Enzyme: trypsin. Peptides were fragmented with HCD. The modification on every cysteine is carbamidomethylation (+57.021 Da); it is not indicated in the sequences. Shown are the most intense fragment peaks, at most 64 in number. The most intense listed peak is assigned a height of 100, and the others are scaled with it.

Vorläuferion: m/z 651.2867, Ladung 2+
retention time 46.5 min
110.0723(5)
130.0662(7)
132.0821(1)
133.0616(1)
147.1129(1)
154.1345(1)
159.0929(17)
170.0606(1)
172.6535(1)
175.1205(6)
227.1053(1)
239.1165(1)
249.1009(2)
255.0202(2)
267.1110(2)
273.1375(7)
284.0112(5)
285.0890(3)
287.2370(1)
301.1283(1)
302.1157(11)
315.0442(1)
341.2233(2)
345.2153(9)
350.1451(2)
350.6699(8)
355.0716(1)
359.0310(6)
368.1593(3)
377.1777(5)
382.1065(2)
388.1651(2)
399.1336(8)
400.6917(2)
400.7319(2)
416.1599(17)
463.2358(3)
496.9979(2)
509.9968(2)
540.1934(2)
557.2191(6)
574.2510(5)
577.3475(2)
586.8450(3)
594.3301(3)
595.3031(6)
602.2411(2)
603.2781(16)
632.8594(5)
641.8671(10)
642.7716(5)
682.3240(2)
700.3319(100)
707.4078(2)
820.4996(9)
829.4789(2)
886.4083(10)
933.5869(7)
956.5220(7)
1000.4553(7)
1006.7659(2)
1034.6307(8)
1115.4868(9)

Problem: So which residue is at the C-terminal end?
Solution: That is arginine (R).

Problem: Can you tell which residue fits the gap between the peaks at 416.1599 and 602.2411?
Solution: The residue mass of tryptophan (W) is 186.0793, which matches the gap of 186.0812.

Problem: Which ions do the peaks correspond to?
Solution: y1 at 175.1205, y3 at 377.1777, y5 at 603.2781, y6 at 700.3319, y6(2+) at 350.6699, y7 at 886.4083, y8 at 1000.4553, y9 at 1115.4868, b2 at 302.1157, b3 at 416.1599, b4 at 602.2411, y6-H2O at 682.3240, b3-NH3 at 399.1336, a3 at 388.1651, parent-NH3(2+) at 642.7716, int PE at 227.1053, imm W at 159.0929

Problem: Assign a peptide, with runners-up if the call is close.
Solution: WDNWPPESDR [high]

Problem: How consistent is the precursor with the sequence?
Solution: That is an error of +8.9 ppm, since the calculated m/z is 651.2809.

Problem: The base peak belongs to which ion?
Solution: m/z 700.3319 is labelled y6, which refers to the last 6 residues (PPESDR), charge 1+.

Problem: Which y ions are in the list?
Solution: y1, y3, y5, y6, y7, y8 and y9.